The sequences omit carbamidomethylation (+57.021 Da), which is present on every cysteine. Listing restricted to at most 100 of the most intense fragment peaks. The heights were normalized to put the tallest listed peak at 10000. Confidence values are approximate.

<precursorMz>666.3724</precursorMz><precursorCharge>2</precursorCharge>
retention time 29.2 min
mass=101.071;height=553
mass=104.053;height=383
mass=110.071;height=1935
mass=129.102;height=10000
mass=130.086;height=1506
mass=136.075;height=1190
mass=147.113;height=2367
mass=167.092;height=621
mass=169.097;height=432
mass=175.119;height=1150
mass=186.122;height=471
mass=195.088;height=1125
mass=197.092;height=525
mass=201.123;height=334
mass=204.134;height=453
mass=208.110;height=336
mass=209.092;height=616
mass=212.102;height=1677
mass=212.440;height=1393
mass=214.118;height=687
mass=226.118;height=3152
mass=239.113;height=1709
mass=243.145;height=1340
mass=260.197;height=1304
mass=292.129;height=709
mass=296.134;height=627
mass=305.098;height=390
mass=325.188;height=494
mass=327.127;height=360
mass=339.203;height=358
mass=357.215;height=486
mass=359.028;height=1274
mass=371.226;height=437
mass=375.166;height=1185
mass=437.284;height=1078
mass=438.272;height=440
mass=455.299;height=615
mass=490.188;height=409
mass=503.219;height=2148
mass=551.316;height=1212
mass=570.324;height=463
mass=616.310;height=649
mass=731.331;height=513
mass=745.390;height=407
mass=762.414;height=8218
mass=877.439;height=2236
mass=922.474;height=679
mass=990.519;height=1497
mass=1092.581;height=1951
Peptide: VNKLDPNYQLK
Chance of being right: 0.99
Chemical formula: C60H98N16O18 | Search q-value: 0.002 | Neutral mass: 1330.730 Da
Peak assignments:
101.071 Imm-Q
129.102 y1-18
130.086 y1-17
136.075 Imm-Y
147.113 y1
186.122 a2
197.092 b2-17
214.118 b2
260.197 y2
325.188 b3-17
327.127 internal DPN
357.215 internal KLD
371.226 y3-17
375.166 internal PNY
437.284 b4-18
438.272 b4-17
455.299 b4
551.316 y4
570.324 b5
616.310 internal PNYQL
745.390 y6-17
762.414 y6
877.439 y7
990.519 y8

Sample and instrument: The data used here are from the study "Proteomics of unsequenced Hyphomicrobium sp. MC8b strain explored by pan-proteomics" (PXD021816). Species of origin: Hyphomicrobium sp. MC8b. For digestion, trypsin was used. Instrument for these spectra: Q Exactive HF.